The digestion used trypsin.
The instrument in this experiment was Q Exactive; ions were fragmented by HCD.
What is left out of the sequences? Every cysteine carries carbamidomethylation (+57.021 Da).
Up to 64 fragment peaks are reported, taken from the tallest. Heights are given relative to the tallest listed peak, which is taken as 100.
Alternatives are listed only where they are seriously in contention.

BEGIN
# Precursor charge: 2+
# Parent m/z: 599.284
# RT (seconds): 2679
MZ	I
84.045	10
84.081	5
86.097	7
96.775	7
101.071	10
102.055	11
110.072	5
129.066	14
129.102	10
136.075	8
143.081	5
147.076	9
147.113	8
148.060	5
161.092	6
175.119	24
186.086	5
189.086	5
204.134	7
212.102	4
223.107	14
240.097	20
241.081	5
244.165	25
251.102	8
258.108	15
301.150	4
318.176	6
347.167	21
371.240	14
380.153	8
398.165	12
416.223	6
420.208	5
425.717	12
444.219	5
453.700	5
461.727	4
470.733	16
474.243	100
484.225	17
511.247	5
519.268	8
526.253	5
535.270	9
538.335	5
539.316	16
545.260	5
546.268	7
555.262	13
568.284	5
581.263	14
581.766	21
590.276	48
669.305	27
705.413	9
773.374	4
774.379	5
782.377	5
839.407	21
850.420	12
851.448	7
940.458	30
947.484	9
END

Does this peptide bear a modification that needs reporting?
No, none.

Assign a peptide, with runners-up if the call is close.
EQTGLNAHGDR (almost certain, 99%)

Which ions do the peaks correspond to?
175.119 is y1; 347.167 is y3; 484.225 is y4; 555.262 is y5; 669.305 is y6; 839.407 is y8; 420.208 is y8^2+; 940.458 is y9; 470.733 is y9^2+; 258.108 is b2; 461.727 is y9-18^2+; 526.253 is y10-17^2+; 240.097 is b2-18; 241.081 is b2-17; 398.165 is b4-18; 511.247 is b5-18; 102.055 is a1; 590.276 is parent-18^2+; 186.086 is internal-NA; 84.045 is immonium E-18; 86.097 is immonium L/I; 101.071 is immonium Q; 110.072 is immonium H

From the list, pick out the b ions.
b2.

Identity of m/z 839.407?
The m/z 839.407 peak is y8, meaning the last 8 residues (GLNAHGDR), charge 1+.

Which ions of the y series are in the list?
y1, y3, y4, y5, y6, y8 and y9.

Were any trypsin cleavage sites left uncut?
None were missed.